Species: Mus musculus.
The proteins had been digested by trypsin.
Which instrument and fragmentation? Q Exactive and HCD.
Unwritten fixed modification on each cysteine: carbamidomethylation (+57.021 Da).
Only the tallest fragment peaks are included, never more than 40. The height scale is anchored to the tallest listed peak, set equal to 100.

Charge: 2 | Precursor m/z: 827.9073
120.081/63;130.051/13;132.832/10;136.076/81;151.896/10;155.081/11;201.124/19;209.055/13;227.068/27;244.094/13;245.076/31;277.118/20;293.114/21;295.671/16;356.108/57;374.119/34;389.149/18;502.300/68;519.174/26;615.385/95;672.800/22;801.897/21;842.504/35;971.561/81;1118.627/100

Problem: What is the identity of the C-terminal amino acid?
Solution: Residue: lysine (K).

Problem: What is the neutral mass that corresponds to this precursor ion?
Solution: 1653.800 Da, which is the difference m/z − 1.00728 multiplied by 2.

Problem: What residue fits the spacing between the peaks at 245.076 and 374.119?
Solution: Between the peaks lies a gap of 129.043, matching glutamate (E), for which the residue mass is 129.043.

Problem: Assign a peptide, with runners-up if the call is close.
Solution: EDEYFENIIQNLK
P(correct): 0.99

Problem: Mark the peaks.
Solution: imm(F) (120.081); imm(Y) (136.076); b2-18 (227.068); int. EN (244.094); b2 (245.076); int. FE (277.118); int. EY (293.114); b3-18 (356.108); b3 (374.119); y4 (502.300); b4-18 (519.174); y5 (615.385); y7 (842.504); y8 (971.561); y9 (1118.627)

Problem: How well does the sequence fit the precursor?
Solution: Referenced to the computed m/z of 827.9016, the error is +6.9 ppm.

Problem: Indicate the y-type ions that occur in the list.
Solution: y4, y5, y7, y8 and y9.

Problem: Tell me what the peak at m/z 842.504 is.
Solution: The ion y7 accounts for m/z 842.504: the last 7 residues (NIIQNLK), charge 1+.